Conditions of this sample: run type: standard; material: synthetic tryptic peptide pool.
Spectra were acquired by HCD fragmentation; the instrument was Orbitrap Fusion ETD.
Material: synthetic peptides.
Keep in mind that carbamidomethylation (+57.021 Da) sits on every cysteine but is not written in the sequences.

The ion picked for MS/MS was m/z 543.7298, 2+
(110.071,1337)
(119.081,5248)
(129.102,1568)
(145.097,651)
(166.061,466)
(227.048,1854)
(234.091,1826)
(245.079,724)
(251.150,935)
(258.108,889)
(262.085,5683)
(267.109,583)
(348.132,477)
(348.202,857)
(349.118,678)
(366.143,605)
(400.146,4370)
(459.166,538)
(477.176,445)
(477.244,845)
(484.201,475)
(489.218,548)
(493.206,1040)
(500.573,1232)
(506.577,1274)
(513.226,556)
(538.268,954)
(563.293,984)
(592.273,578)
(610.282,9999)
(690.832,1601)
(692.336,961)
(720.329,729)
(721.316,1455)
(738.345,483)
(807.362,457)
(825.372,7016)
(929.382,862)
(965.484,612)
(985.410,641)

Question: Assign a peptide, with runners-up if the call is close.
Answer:
1. TCSQPLHED, 0.99

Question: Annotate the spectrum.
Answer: y3 (400.146), y4 (513.226), y5 (610.282), y6 (738.345), y7 (825.372), y8 (985.410), y8^2+ (493.206), b2 (262.085), b3 (349.118), b4 (477.176), y2-18 (245.079), y5-18 (592.273), y6-18 (720.329), y6-17 (721.316), y8-18^2+ (484.201), b4-18 (459.166), a2 (234.091), int. LH (251.150), int. HE (267.109), int. PLH (348.202), int. PLHE (477.244), immonium H (110.071)

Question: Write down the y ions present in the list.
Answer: y3, y4, y5, y6, y7 and y8.